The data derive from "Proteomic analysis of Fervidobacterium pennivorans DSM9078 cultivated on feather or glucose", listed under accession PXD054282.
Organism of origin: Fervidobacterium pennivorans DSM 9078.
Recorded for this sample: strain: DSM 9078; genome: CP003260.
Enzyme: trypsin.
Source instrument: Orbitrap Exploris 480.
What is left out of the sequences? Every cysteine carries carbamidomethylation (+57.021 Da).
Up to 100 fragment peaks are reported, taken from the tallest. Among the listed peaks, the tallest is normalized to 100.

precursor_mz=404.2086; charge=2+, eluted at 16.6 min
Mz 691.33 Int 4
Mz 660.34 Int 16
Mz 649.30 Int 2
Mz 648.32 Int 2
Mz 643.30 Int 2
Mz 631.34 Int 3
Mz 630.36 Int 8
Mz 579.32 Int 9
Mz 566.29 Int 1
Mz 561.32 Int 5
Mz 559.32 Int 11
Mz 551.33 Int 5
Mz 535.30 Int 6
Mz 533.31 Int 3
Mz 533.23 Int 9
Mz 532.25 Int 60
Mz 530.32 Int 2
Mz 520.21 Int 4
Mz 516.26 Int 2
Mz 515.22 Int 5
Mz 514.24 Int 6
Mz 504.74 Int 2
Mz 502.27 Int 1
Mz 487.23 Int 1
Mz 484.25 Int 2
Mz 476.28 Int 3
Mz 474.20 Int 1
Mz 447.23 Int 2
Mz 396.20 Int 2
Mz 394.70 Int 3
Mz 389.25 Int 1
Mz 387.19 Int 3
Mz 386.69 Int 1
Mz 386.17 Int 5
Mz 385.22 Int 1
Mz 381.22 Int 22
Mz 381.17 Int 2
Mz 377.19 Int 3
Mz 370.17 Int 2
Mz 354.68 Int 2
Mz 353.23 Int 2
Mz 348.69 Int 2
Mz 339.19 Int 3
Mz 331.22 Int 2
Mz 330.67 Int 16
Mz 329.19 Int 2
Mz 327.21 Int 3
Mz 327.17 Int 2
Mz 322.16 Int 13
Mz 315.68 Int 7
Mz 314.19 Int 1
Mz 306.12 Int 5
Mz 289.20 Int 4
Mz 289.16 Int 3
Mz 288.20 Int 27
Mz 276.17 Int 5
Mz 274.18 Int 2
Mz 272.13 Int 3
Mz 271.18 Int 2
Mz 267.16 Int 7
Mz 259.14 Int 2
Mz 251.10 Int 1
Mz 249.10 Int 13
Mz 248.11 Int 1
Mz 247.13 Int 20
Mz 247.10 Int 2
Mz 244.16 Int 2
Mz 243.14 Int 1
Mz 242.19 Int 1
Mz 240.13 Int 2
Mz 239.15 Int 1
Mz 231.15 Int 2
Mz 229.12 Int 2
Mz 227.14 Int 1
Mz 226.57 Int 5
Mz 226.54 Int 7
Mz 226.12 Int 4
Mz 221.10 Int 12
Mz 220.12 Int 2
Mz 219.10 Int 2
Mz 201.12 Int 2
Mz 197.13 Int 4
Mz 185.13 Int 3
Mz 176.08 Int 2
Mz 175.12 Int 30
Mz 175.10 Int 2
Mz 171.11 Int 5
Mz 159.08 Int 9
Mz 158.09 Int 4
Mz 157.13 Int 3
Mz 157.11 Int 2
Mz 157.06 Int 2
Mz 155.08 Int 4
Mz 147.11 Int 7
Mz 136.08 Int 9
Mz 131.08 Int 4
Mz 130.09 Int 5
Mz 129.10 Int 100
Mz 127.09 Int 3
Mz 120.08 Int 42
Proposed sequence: (-17.03)-QHGVDLR
Confidence: 95%
Calculated mass: 806.4035 Da | Mass error: -1.1 ppm | Intensity explained: 17% | Bonds covered: 5 of 6 | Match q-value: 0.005 | Protein match: Chaperone protein DnaK (dnaK, H9UDN2) | Location: 223-229
Matched peaks: {"y1": 175.12, "y2": 288.20, "y5": 559.32, "y6 2+": 348.69, "b2": 249.10, "b3": 306.12, "b5": 520.21, "y1-H2O": 157.11, "y1-NH3": 158.09, "y2-NH3": 271.18, "y3-H2O": 385.22, "y4-NH3 2+": 243.14, "a2": 221.10}